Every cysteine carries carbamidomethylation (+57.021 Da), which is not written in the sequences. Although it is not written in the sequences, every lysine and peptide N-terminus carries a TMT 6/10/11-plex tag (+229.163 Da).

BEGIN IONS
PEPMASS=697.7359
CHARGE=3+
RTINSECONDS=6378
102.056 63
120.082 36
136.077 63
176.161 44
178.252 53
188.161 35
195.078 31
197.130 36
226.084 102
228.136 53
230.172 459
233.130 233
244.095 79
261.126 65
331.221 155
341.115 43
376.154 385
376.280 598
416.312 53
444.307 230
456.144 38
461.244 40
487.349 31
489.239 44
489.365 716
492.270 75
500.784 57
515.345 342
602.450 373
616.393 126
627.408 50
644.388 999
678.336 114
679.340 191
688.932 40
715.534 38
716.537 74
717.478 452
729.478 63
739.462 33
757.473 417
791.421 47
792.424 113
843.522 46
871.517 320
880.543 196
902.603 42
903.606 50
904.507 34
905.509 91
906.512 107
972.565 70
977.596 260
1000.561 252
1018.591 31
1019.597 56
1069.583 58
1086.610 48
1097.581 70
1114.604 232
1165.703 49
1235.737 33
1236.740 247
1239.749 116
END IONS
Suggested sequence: TIAELNENPYDILK
Estimated confidence: 99%
PTMs: only the fixed ones
Chemical formula: C89[13C]8H157N19[15N]2O29
Monoisotopic mass: 2090.1665 Da
Intensity explained: 79%
Backbone bonds with an ion: 13 of 13
Taxon: Desulfitobacterium hafniense
Measured neutral mass: 2090.186 Da
Peptide ends: one end was not made by the enzyme
Order taken from the database: none
Assigned peaks: 376.280 y1+ | 489.365 y2+ | 602.450 y3+ | 717.478 y4+ | 880.543 y5+ | 977.596 y6+ | 331.221 b1+ | 444.307 b2+ | 515.345 b3+ | 644.388 b4+ | 757.473 b5+ | 871.517 b6+ | 1000.561 b7+ | 1114.604 b8+ | 739.462 b5-H2O+ | 1097.581 b8-NH3+ | 416.312 a2+ | 487.349 a3+ | 616.393 a4+ | 729.478 a5+ | 843.522 a6+ | 972.565 a7+ | 1086.610 a8+ | 226.084 internal-NE-H2O | 228.136 internal-LN | 233.130 internal-PY-CO | 244.095 internal-NE | 261.126 internal-PY | 376.154 internal-PYD | 489.239 internal-PYDI | 102.056 imm(E) | 136.077 imm(Y) | 230.172 intact tag

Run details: The specimen is from Desulfitobacterium hafniense DCB-2. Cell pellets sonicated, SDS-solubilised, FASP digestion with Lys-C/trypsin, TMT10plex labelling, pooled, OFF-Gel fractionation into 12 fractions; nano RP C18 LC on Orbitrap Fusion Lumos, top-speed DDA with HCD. Recorded for this sample: strain: DCB-2; material: cells; extract: OFF-Gel peptide fraction; fraction: 01. The digestion used trypsin. Setup: Orbitrap Fusion Lumos, HCD.